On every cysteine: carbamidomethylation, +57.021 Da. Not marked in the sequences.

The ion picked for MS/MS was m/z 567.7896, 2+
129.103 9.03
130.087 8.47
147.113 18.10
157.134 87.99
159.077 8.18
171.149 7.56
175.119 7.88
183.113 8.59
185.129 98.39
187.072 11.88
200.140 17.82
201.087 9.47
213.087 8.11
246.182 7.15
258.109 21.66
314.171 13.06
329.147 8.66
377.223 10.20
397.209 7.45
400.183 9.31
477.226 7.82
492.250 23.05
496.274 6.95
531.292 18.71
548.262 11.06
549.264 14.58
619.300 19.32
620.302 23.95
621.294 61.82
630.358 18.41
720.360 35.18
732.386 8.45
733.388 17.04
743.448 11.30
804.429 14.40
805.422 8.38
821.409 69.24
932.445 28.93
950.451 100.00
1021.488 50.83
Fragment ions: 147.113 is y1 | 246.182 is y2 | 377.223 is y3 | 492.250 is y4 | 621.294 is y5 | 720.360 is y6 | 821.409 is y7 | 950.451 is y8 | 1021.488 is y9 | 185.129 is b2 | 314.171 is b3 | 129.103 is y1-H2O | 130.087 is y1-NH3 | 932.445 is y8-H2O | 397.209 is b4-H2O | 496.274 is b5-H2O | 157.134 is a2 | 201.087 is internal-AE
Call: IAETVEDMVK [0.99]
Chemical formula: C48H83N11O18S; Theoretical neutral mass: 1133.5638 Da; Backbone bonds with an ion: 9 of 9; Order not shown by the fragments: none

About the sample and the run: The sample originates from Homo sapiens. The technique used to fragment the peptides was HCD.